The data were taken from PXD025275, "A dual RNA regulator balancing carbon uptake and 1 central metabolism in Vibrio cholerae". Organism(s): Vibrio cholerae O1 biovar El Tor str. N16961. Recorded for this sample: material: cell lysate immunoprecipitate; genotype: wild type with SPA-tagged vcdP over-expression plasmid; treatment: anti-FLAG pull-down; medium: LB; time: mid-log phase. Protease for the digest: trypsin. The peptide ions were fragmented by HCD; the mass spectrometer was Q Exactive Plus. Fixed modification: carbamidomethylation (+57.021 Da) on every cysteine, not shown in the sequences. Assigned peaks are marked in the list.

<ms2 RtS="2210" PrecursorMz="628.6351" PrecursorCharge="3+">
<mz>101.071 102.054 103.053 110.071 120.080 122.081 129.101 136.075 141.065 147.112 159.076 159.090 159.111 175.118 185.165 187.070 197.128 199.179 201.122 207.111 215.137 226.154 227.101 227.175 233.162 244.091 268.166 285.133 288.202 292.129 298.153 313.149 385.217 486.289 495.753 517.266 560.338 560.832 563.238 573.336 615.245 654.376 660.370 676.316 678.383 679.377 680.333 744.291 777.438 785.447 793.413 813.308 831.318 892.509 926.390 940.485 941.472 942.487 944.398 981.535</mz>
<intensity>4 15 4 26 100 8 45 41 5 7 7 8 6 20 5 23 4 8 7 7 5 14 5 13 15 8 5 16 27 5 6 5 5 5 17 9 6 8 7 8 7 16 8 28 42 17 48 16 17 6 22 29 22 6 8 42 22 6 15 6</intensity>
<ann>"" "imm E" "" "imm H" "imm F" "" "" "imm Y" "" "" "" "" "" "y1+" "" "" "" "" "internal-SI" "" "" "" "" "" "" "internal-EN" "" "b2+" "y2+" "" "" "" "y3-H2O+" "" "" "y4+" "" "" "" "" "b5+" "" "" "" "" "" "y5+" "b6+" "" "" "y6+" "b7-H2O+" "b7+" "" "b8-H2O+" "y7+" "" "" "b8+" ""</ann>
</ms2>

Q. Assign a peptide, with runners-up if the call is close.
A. HFSENESIFIYNDLR [very high, 99%]

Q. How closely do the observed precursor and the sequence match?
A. Since the calculated m/z is 628.6356, the error works out to -0.8 ppm.

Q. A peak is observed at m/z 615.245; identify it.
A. m/z 615.245 is labelled b5+, which refers to the first 5 residues (HFSEN), charge 1+.

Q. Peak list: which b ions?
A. b2, b5, b6, b7 and b8.

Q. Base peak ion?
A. What appears at m/z 120.080 is imm F, namely the immonium ion of phenylalanine.